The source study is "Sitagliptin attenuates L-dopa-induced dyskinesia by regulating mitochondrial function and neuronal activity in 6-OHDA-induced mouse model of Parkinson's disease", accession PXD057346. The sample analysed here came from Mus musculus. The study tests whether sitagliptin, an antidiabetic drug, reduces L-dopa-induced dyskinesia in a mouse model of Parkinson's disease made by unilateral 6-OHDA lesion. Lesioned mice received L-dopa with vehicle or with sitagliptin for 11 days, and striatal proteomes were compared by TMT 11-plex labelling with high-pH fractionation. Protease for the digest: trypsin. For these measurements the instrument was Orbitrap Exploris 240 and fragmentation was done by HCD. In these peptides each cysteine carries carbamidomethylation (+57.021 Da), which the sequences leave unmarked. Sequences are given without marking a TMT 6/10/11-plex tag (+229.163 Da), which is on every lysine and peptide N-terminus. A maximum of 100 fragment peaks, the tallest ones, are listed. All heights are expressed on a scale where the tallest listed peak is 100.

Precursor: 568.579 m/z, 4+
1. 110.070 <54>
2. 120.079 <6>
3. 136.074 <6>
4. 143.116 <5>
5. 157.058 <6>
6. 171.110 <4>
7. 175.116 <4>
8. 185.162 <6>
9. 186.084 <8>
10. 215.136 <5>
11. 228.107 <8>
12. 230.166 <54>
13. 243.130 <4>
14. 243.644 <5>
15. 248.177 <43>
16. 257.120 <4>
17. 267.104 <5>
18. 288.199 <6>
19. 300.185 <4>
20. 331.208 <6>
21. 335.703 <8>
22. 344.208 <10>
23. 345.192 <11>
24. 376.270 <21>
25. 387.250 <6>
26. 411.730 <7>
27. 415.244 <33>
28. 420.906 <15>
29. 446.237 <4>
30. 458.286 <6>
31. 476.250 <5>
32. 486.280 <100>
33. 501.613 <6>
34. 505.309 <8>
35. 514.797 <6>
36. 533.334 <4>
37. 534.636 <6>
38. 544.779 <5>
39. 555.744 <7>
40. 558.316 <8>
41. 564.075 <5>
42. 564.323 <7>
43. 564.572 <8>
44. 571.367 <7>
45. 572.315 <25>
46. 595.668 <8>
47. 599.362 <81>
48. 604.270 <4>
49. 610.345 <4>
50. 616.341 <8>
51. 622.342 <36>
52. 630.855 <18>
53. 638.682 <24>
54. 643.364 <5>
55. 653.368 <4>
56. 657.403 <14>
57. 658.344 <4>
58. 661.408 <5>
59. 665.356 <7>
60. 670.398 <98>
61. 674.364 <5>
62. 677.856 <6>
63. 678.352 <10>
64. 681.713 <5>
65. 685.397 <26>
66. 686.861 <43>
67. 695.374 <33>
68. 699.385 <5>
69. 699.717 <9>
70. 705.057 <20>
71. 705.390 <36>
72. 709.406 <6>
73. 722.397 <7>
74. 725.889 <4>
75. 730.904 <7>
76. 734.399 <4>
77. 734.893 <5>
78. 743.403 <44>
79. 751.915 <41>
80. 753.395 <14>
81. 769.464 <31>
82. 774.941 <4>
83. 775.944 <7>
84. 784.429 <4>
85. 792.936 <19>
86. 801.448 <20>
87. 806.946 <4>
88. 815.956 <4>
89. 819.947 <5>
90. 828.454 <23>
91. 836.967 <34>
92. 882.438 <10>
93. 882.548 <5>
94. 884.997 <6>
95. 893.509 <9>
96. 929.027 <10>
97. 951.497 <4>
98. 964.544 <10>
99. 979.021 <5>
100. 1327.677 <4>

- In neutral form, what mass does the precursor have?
  2270.287 Da, from (m/z − 1.00728) × 4.

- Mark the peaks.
  143.116 is int. AV-CO; 171.110 is int. AV; 215.136 is int. LE-CO; 230.166 is tag ion; 243.130 is int. LE; 331.208 is y3²⁺; 344.208 is b1; 376.270 is y1; 387.250 is a2; 415.244 is b2; 420.906 is y8³⁺; 458.286 is a3; 486.280 is b3; 501.613 is y10³⁺; 505.309 is y2; 514.797 is y6-NH3²⁺; 534.636 is y11³⁺; 558.316 is y12³⁺; 564.075 is precursor-H2O⁴⁺; 564.323 is precursor-NH3⁴⁺; 564.572 is precursor-NH3⁴⁺ 13C; 571.367 is a4; 599.362 is b4; 622.342 is y8-NH3²⁺; 630.855 is y8²⁺; 643.364 is y15³⁺; 653.368 is b5-NH3; 661.408 is y3; 670.398 is b5; 686.861 is y9-NH3²⁺; 695.374 is y9²⁺; 743.403 is y10-NH3²⁺; 751.915 is y10²⁺; 769.464 is b6; 792.936 is y11-NH3²⁺; 801.448 is y11²⁺; 828.454 is y12-NH3²⁺; 836.967 is y12²⁺; 882.548 is b7; 884.997 is y13-NH3²⁺; 893.509 is y13²⁺; 929.027 is y14²⁺; 964.544 is y15²⁺

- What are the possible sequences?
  {"NAAIAVLENTVREREK": "confident"}

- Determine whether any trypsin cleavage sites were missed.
  The peptide has 2, after R12 and R14.

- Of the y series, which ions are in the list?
  y1, y2, y3, y8, y9, y10, y11, y12, y13, y14 and y15.